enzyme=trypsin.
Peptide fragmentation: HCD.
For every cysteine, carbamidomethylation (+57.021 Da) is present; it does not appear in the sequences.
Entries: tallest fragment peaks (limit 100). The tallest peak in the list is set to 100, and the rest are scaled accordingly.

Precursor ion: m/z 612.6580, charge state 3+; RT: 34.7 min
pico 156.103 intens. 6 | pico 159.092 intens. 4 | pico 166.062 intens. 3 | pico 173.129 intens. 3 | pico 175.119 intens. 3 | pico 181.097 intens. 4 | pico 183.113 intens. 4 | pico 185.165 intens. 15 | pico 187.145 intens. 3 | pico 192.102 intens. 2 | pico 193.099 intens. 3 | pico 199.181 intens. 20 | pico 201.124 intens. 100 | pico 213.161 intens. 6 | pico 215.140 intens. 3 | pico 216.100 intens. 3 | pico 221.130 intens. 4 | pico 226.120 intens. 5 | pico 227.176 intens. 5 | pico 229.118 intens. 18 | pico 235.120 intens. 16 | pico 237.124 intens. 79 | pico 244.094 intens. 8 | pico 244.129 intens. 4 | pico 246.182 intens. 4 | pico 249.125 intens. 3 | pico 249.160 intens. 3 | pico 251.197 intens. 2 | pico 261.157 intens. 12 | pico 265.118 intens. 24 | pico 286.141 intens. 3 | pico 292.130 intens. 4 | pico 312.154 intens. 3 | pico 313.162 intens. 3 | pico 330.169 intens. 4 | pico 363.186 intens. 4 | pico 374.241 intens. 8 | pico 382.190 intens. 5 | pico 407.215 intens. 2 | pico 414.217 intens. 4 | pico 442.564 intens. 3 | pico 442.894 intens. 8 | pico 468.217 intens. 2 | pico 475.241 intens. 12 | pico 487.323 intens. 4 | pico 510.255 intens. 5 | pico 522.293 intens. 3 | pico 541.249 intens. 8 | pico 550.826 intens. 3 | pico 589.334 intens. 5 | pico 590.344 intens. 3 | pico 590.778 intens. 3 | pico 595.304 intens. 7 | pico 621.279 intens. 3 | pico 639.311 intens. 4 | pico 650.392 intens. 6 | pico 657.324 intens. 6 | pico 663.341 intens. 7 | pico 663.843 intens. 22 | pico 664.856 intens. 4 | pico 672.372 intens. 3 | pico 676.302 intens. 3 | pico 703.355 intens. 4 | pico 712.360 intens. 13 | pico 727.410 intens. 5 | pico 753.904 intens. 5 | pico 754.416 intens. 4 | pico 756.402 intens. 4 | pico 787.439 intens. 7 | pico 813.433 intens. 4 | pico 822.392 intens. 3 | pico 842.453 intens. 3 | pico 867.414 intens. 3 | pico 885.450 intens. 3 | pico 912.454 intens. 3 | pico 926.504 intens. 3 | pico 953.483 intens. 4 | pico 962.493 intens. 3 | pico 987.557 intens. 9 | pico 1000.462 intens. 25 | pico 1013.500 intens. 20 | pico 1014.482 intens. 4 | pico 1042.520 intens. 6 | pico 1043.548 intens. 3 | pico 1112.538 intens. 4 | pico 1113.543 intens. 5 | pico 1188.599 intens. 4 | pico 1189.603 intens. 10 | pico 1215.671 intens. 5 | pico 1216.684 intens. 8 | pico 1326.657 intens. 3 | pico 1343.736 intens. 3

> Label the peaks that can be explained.
201.124 = a2 | 229.118 = b2 | 244.129 = y2-17 | 261.157 = y2 | 312.154 = b3-18 | 330.169 = b3 | 374.241 = y3 | 414.217 = IHY internal | 487.323 = y4 | 550.826 = y9(2+) | 621.279 = b5 | 650.392 = y5 | 672.372 = y11(2+) | 753.904 = y12(2+) | 787.439 = y6 | 987.557 = y8 | 1215.671 = y10 | 1343.736 = y11

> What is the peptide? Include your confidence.
* DITYQDLSIHYLINK - 99%

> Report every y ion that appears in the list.
y2, y3, y4, y5, y6, y8, y9, y10, y11 and y12.

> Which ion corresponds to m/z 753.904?
You are looking at y12(2+) at m/z 753.904, which corresponds to the last 12 residues (YQDLSIHYLINK), charge 2+.

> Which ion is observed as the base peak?
The ion at m/z 201.124 is a2, corresponding to the first 2 residues (DI), charge 1+, minus CO.